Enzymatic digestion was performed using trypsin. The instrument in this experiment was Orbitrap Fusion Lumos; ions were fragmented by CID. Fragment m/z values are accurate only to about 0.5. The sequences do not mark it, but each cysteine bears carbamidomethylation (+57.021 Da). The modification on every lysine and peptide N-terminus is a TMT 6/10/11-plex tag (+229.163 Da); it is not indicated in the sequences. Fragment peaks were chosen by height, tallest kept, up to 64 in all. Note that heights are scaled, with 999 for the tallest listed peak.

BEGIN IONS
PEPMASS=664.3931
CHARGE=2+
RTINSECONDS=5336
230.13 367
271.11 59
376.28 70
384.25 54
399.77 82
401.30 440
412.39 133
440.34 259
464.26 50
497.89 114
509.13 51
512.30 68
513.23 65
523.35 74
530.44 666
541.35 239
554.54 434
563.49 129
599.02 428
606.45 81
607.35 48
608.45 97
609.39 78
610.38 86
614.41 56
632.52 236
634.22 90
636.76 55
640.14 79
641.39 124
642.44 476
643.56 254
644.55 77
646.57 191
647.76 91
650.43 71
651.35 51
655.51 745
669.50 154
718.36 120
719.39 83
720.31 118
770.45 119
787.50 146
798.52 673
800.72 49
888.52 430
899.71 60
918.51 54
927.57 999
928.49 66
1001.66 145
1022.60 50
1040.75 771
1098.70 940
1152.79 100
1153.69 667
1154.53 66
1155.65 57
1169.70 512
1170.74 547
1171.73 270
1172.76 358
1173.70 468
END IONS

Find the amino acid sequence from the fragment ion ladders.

The precursor sits at m/z 664.3931 with charge 2+, so the neutral mass is 1326.772 Da.

y ladder, read from the C-terminal end, beginning with water plus a proton (19.018):
y? 401.30: +382.28 = a stretch that the mass alone does not identify
y? 530.44: +129.14 = E
y? 787.50: +257.06 = a gap, perhaps A + W, or C(+57.02) + P, or E + Q, or R + T
y? 888.52: +101.02 = T
y? 1001.66: +113.14 = L/I
Interval from the last y ion to the full peptide (MH+): 326.12 = P with the terminal +229.16

Starting from a proton (1.007), the b series reads from the N-terminus:
b2 440.34: +439.33 = a gap, perhaps L/I + P, after taking off the terminal +229.16
b3 541.35: +101.01 = T
b4 669.50: +128.15 = Q
b5 798.52: +129.02 = E
b6 927.57: +129.05 = E
b7 1040.75: +113.18 = L/I
b8 1153.69: +112.94 = L/I
From: last b ion; to: whole peptide (MH+ - H2O); difference: 156.08 = R

The matched peptide reads PLTQEELLR and has a calculated mass of 1326.771 Da. The steps do not tell L from I, so the letters chosen there are not shown by the ladders.

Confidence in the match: firm
Explained peaks: 384.25 [y3-NH3], 401.30 [y3], 412.39 [a2], 440.34 [b2], 512.30 [y4-H2O], 523.35 [b3-H2O], 530.44 [y4], 541.35 [b3], 641.39 [y5-H2O], 642.44 [y5-NH3], 643.56 [y5-NH3 isotope], 655.51 [precursor-H2O++], 669.50 [b4], 770.45 [y6-NH3], 787.50 [y6], 798.52 [b5], 888.52 [y7], 927.57 [b6], 928.49 [b6 isotope], 1001.66 [y8], 1022.60 [b7-H2O], 1040.75 [b7], 1153.69 [b8], 1154.53 [b8 isotope]